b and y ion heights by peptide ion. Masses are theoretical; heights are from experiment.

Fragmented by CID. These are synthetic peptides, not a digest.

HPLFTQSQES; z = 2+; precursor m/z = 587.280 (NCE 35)
235.1190 / 600 [b2] | 348.2030 / 200 [b3] | 363.1510 / 200 [y3]
406.2085 / 100 [b7++] | 450.1831 / 500 [y4] | 470.2378 / 800 [b8++]
495.2714 / 700 [b4] | 534.7591 / 9999 [b9++] | 578.2416 / 3100 [y5]
596.3191 / 200 [b5] | 679.2893 / 400 [y6] | 724.3777 / 1200 [b6]
811.4097 / 600 [b7] | 826.3577 / 100 [y7] | 939.4418 / 1899 [y8]

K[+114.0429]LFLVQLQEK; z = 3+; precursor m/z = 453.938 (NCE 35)
147.1128 / 200 [y1] | 259.1526 / 800 [y4++] | 276.1554 / 700 [y2]
308.6945 / 800 [b4++] | 323.1819 / 4599 [y5++] | 356.2292 / 800 [b2]
358.2287 / 8100 [b5++] | 372.7162 / 2600 [y6++] | 404.2140 / 2400 [y3]
422.2580 / 9101 [b6++] | 429.2582 / 800 [y7++] | 478.8000 / 2700 [b7++]
502.7924 / 500 [y8++] | 503.2976 / 1200 [b3] | 517.2980 / 8500 [y4]
542.8293 / 1200 [b8++] | 607.3506 / 1899 [b9++] | 616.3817 / 7900 [b4]
645.3566 / 9999 [y5] | 715.4501 / 3501 [b5] | 744.4250 / 1100 [y6]
843.5087 / 700 [b6] | 857.5091 / 200 [y7]

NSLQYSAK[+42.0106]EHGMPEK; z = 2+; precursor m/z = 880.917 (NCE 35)
276.1554 / 200 [y2] | 315.1663 / 1200 [b3] | 373.2082 / 7099 [y3]
443.2249 / 1000 [b4] | 467.7351 / 100 [b8++] | 499.2422 / 100 [y8++]
504.2487 / 900 [y4] | 532.2563 / 200 [b9++] | 561.2701 / 3401 [y5]
578.2768 / 300 [y10++] | 600.7858 / 300 [b10++] | 606.2882 / 1200 [b5]
659.8085 / 1000 [y11++] | 693.3203 / 1000 [b6] | 694.8168 / 500 [b12++]
698.3290 / 3300 [y6] | 723.8377 / 1899 [y12++] | 743.3432 / 300 [b13++]
764.3574 / 700 [b7] | 780.3798 / 4699 [y13++] | 807.8645 / 600 [b14++]
823.8958 / 1200 [y14++] | 827.3716 / 3200 [y7] | 934.4629 / 700 [b8]
997.4772 / 3501 [y8] | 1063.5055 / 700 [b9] | 1068.5143 / 3200 [y9]
1155.5463 / 7499 [y10] | 1200.5643 / 2300 [b10] | 1257.5858 / 1300 [b11]
1318.6096 / 6201 [y11] | 1388.6263 / 9999 [b12] | 1446.6682 / 1899 [y12]
1559.7522 / 300 [y13] | 1614.7217 / 900 [b14]

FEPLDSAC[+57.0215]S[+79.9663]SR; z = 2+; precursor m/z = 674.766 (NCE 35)
277.1183 / 600 [b2] | 374.1711 / 100 [b3] | 429.1494 / 200 [y3]
431.6417 / 200 [y7++] | 488.1837 / 2900 [y8++] | 536.7101 / 9999 [y9++]
589.1800 / 200 [y4] | 601.2314 / 100 [y10++] | 602.2820 / 300 [b5]
660.2171 / 200 [y5] | 747.2491 / 600 [y6] | 760.3512 / 300 [b7]
862.2761 / 500 [y7] | 1072.4128 / 1400 [y9]

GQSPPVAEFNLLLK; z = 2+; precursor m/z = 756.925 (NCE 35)
566.2933 / 400 [b6] | 572.3422 / 200 [y10++] | 600.4079 / 100 [y5]
620.8687 / 9999 [y11++] | 637.3304 / 300 [b7] | 664.3846 / 3798 [y12++]
747.4763 / 1200 [y6] | 876.5189 / 600 [y7] | 947.5560 / 1000 [y8]
1046.6245 / 100 [y9] | 1143.6772 / 600 [y10] | 1240.7300 / 1100 [y11]
1253.6525 / 100 [b12] | 1327.7620 / 600 [y12] | 1366.7366 / 100 [b13]

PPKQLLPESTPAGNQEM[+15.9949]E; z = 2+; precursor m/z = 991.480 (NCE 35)
323.2078 / 417 [b3] | 424.1384 / 208 [y3] | 451.2664 / 625 [b4]
552.1970 / 417 [y4] | 564.3504 / 1042 [b5] | 666.2399 / 417 [y5]
677.4344 / 9584 [b6] | 715.8856 / 417 [b14++] | 723.2614 / 1042 [y6]
774.4872 / 4582 [b7] | 779.9149 / 1042 [b15++] | 794.2985 / 625 [y7]
844.4361 / 2500 [b16++] | 891.3513 / 9999 [y8] | 894.4276 / 833 [y16++]
903.5298 / 7084 [b8] | 917.9538 / 5834 [b17++] | 942.9540 / 1459 [y17++]
1079.4310 / 1875 [y10] | 1091.6095 / 8124 [b10] | 1188.6624 / 208 [b11]
1208.4736 / 1666 [y11] | 1259.6995 / 2500 [b12] | 1305.5264 / 8959 [y12]
1316.7208 / 1042 [b13] | 1418.6104 / 1250 [y13] | 1430.7638 / 1250 [b14]
1531.6945 / 417 [y14] | 1558.8224 / 1042 [b15] | 1687.8650 / 417 [b16]

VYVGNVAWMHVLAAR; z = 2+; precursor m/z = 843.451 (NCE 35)
246.1561 / 500 [y2] | 263.1390 / 300 [b2] | 317.1932 / 600 [y3]
362.2074 / 200 [b3] | 399.2262 / 200 [y7++] | 419.2289 / 300 [b4]
430.2773 / 1500 [y4] | 527.7844 / 400 [y9++] | 529.3456 / 1300 [y5]
533.2719 / 1000 [b5] | 577.3186 / 400 [y10++] | 579.2817 / 400 [b10++]
628.8159 / 200 [b11++] | 632.3402 / 1500 [b6] | 634.3400 / 700 [y11++]
662.8508 / 3300 [y12++] | 666.4045 / 3401 [y6] | 685.3579 / 700 [b12++]
703.3774 / 800 [b7] | 712.3850 / 6498 [y13++] | 720.8765 / 600 [b13++]
756.3950 / 500 [b14++] | 793.9166 / 1600 [y14++] | 797.4451 / 4799 [y7]
889.4567 / 500 [b8] | 983.5244 / 5497 [y8] | 1020.4971 / 500 [b9]
1054.5615 / 9999 [y9] | 1153.6299 / 1600 [y10] | 1157.5560 / 1000 [b10]
1256.6245 / 1200 [b11] | 1267.6729 / 800 [y11] | 1324.6943 / 1700 [y12]
1369.7085 / 1100 [b12] | 1423.7627 / 1400 [y13] | 1440.7456 / 400 [b13]
1511.7827 / 900 [b14]

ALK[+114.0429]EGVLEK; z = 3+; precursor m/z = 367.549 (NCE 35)
147.1128 / 500 [y1] | 185.1284 / 1899 [b2] | 195.1234 / 800 [y3++]
214.1368 / 700 [b3++] | 244.6576 / 600 [y4++] | 273.1683 / 600 [y5++]
276.1554 / 1000 [y2] | 278.6581 / 1300 [b4++] | 307.1689 / 500 [b5++]
337.6896 / 300 [y6++] | 356.7030 / 2800 [b6++] | 389.2395 / 6899 [y3]
413.2451 / 500 [b7++] | 427.2664 / 600 [b3] | 458.7585 / 9999 [y7++]
477.7664 / 300 [b8++] | 488.3079 / 800 [y4] | 515.3006 / 800 [y8++]
545.3293 / 1999 [y5] | 556.3090 / 500 [b4] | 613.3304 / 400 [b5]
674.3719 / 500 [y6] | 712.3988 / 400 [b6]

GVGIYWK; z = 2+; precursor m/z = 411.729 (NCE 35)
157.0972 / 2099 [b2] | 214.1186 / 200 [b3] | 327.2027 / 1300 [b4]
333.1921 / 400 [y2] | 383.2183 / 300 [y6++] | 490.2660 / 200 [b5]
496.2554 / 2300 [y3] | 609.3395 / 300 [y4] | 666.3610 / 9999 [y5]
676.3453 / 200 [b6]

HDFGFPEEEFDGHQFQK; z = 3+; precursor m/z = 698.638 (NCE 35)
253.0931 / 1290 [b2] | 275.6528 / 323 [y4++] | 344.1823 / 323 [y5++]
372.6930 / 645 [y6++] | 400.1616 / 968 [b3] | 422.2398 / 1290 [y3]
430.2065 / 968 [y7++] | 457.1830 / 968 [b4] | 480.1983 / 323 [b8++]
503.7407 / 1936 [y8++] | 544.7196 / 645 [b9++] | 550.2984 / 2258 [y4]
568.2620 / 1936 [y9++] | 604.2514 / 5161 [b5] | 618.2538 / 968 [b10++]
632.7833 / 2258 [y10++] | 675.7673 / 2903 [b11++] | 687.3573 / 1936 [y5]
744.3787 / 1936 [y6] | 745.8309 / 2903 [y12++] | 772.8075 / 968 [b13++]
819.3652 / 1290 [y13++] | 830.3468 / 1612 [b7] | 836.8368 / 2580 [b14++]
847.8759 / 2903 [y14++] | 859.4057 / 2258 [y7] | 910.3710 / 1936 [b15++]
921.4101 / 9999 [y15++] | 959.3893 / 1612 [b8] | 974.4003 / 4194 [b16++]
978.9236 / 4516 [y16++] | 1006.4741 / 1612 [y8] | 1088.4320 / 1612 [b9]
1135.5167 / 968 [y9] | 1264.5593 / 645 [y10] | 1350.5273 / 645 [b11]

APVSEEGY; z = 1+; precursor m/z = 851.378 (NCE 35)
268.1656 / 700 [b3] | 355.1976 / 700 [b4] | 368.1452 / 900 [y3]
484.2402 / 3200 [b5] | 497.1878 / 200 [y4] | 584.2198 / 3000 [y5]
613.2828 / 9999 [b6] | 670.3043 / 5600 [b7] | 683.2883 / 400 [y6]
780.3410 / 1600 [y7]

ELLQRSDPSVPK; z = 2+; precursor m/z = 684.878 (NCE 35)
244.1656 / 1800 [y2] | 343.2340 / 100 [y3] | 527.3188 / 8798 [y5]
563.8144 / 200 [y10++] | 620.3564 / 400 [y11++] | 642.3457 / 100 [y6]
842.4366 / 9999 [b7] | 1026.5215 / 100 [b9] | 1125.5898 / 3601 [b10]
1126.6215 / 1600 [y10]

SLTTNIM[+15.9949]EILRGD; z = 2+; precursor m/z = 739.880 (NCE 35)
302.1711 / 513 [b3] | 347.1674 / 6537 [y3] | 403.2187 / 128 [b4]
425.2104 / 128 [y7++] | 460.2514 / 4487 [y4] | 481.7524 / 513 [y8++]
517.2617 / 641 [b5] | 538.7739 / 256 [y9++] | 573.3355 / 2307 [y5]
589.2977 / 641 [y10++] | 630.3457 / 2949 [b6] | 639.8215 / 6152 [y11++]
644.8501 / 9999 [b11++] | 673.3608 / 7309 [b12++] | 696.3636 / 2307 [y12++]
702.3781 / 2949 [y6] | 777.3811 / 641 [b7] | 849.4135 / 4870 [y7]
906.4237 / 641 [b8] | 962.4976 / 1922 [y8] | 1019.5078 / 2051 [b9]
1076.5405 / 1794 [y9] | 1132.5918 / 3332 [b10] | 1177.5881 / 1666 [y10]
1278.6359 / 897 [y11]